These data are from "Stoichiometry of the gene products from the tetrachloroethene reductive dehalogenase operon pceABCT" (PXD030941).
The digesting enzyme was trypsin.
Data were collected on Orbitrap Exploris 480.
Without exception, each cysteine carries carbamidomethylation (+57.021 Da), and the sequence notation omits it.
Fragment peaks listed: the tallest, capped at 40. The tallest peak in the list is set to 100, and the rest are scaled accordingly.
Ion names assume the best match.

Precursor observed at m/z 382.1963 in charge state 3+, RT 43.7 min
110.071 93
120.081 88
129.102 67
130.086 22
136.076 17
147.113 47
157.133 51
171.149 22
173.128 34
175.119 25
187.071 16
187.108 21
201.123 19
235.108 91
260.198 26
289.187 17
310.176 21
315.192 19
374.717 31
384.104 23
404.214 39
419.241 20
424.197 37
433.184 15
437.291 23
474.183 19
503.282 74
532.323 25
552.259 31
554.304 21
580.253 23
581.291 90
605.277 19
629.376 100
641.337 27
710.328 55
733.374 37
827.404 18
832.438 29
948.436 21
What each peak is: 175.119 y1; 554.304 y4; 641.337 y5; 827.404 y7; 710.328 b7-H2O; 110.071 imm(H); 120.081 imm(F)
Interpretation: FVADASHELR
Certainty: probable
Formula: C50H77N15O16; Calculated monoisotopic mass: 1143.5673 Da; Precursor mass error: -0.2 ppm; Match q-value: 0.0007; Measured neutral mass: 1143.567 Da